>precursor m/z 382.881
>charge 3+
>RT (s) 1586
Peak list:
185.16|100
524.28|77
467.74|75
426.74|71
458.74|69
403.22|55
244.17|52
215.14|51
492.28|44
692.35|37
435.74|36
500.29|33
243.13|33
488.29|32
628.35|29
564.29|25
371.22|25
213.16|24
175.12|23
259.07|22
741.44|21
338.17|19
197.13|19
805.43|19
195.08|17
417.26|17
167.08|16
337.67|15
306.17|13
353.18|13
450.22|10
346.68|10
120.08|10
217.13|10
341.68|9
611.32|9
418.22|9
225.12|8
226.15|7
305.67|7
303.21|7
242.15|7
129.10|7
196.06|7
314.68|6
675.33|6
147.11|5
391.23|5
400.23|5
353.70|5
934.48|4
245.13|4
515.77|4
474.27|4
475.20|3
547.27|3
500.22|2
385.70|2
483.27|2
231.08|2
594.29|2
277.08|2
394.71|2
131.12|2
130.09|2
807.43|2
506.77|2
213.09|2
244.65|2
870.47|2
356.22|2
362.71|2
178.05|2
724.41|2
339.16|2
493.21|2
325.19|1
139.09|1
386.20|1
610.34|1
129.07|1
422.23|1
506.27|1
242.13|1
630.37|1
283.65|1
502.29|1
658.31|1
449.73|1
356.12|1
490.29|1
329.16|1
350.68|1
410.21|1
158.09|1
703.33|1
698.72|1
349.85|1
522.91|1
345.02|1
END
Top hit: VLELQM[Oxidation]NKR, 0.99
Modifications: oxidation on M6 | Molecular formula: C48H87N15O15S | Source protein: NADPH oxidase 1 (NOX1, Q9Y5S8) | Species: Homo sapiens
Interpreted peaks: 158.09 [y1-NH3], 175.12 [y1], 185.16 [a2], 213.16 [b2], 215.14 [internal LE-CO], 225.12 [internal LE-H2O], 242.15 [internal LQ], 243.13 [internal LE], 303.21 [y2], 314.68 [y5-CH4SO(2+)], 338.17 [y5-NH3(2+)], 346.68 [y5(2+)], 356.22 [internal LEL], 371.22 [y6-CH4SO(2+)], 394.71 [y6-NH3(2+)], 400.23 [y3-NH3], 403.22 [y6(2+)], 417.26 [y3], 435.74 [y7-CH4SO(2+)], 458.74 [y7-H2O(2+)], 467.74 [y7(2+)], 492.28 [y8-CH4SO(2+)], 500.29 [y4-CH4SO], 515.77 [y8-NH3(2+)], 524.28 [y8(2+)], 547.27 [y4-NH3], 564.29 [y4], 628.35 [y5-CH4SO], 675.33 [y5-NH3], 692.35 [y5], 741.44 [y6-CH4SO], 805.43 [y6], 934.48 [y7]

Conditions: Sample species: Homo sapiens. The peptides result from digestion with trypsin. The fragmentation method was HCD.